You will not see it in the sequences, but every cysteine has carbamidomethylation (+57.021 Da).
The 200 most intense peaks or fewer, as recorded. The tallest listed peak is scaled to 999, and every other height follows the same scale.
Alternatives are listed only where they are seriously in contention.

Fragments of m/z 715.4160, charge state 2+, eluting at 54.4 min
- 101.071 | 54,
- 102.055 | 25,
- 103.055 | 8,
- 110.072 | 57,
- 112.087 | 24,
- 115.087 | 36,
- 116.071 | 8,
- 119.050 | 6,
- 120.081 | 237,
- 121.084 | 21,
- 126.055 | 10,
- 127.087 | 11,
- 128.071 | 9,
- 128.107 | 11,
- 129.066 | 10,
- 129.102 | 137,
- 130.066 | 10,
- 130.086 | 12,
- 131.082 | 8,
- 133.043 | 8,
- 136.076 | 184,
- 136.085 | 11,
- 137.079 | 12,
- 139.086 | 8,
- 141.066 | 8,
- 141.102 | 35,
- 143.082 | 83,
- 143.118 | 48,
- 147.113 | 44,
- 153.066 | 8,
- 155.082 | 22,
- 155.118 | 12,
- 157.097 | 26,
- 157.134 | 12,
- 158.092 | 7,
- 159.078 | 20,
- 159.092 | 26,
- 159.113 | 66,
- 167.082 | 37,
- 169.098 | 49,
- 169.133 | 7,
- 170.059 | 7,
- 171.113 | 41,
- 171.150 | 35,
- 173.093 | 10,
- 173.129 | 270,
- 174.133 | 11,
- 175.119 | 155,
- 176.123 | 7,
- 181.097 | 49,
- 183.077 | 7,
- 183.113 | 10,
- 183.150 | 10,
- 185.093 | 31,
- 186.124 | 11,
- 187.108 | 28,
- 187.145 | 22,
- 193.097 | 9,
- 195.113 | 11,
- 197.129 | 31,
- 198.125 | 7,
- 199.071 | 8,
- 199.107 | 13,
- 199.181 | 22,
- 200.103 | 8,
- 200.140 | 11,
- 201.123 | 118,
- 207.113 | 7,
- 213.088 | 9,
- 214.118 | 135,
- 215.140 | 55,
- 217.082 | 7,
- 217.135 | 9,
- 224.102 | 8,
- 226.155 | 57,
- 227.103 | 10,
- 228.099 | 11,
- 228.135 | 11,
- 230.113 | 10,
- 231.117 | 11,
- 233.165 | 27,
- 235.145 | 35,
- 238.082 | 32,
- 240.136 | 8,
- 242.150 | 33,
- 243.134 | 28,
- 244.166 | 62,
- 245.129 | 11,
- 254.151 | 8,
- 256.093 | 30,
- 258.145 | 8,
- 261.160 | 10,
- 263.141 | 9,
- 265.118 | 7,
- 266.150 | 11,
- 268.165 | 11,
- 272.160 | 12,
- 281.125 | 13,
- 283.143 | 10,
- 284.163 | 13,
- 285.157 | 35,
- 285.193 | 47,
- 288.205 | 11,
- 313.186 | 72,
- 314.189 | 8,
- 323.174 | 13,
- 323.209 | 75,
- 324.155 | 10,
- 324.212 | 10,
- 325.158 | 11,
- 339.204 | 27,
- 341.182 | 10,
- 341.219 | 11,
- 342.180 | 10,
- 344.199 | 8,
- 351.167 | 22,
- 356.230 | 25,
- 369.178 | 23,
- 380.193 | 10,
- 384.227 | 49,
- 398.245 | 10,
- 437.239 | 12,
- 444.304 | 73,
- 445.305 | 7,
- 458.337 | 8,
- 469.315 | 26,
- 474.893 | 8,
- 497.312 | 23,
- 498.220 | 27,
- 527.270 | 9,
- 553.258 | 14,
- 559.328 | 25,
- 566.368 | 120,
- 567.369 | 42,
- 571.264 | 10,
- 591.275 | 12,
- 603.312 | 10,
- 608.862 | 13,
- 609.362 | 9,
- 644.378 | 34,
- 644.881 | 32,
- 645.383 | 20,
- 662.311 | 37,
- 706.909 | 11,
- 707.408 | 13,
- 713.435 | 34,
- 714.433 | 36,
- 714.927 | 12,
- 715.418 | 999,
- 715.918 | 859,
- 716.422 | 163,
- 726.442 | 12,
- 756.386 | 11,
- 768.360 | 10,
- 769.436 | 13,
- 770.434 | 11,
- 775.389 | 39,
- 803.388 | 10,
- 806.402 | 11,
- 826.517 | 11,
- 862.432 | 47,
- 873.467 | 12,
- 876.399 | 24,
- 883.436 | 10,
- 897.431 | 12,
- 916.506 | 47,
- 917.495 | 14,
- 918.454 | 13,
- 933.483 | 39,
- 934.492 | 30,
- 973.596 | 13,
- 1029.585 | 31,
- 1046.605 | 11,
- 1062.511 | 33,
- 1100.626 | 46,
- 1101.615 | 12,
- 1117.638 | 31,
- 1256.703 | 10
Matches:
1. AAAVALFNLDIRR	0.99
Precursor mass error: -1.9 ppm
Intensity explained: 50%
Backbone bonds with an ion: 9 of 12
Protein match: GATOR2 complex protein MIOS (MIOS, Q9NXC5)
Taxon: Homo sapiens
What each peak is: imm. R-17 112.087; a2 115.087; imm. F 120.081; imm. F M+1 121.084; b2 143.082; y1-17 158.092; y1 175.119; y1 M+1 176.123; a3 186.124; b3 214.118; int AAV 242.150; a4 285.193; b4 313.186; b4 M+1 314.189; a5 356.230; b5 384.227; y3 444.304; y3 M+1 445.305; a6 469.315; b6 497.312; y4 559.328; y10^2 608.862; y10^2 M+1 609.362; b7 644.378; b7 M+1 645.383; precursor-17^2 706.909; precursor-17^2 M+1 707.408; precursor^2 715.418; precursor^2 M+1 715.918; precursor^2 M+2 716.422; y6-17 769.436; y6-17 M+1 770.434; y7-17 916.506; y8-17 1029.585; y8 1046.605; y9-17 1100.626; y9 1117.638

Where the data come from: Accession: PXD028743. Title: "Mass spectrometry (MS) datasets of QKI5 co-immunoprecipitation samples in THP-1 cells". The origin of the sample is Homo sapiens. Sample conditions: strain: THP-1; material: nuclear lysate; treatment: anti-QKI5 immunoprecipitation. Enzyme used for proteolysis: trypsin. Mass spectrometer: Q Exactive. Fragmentation method: HCD.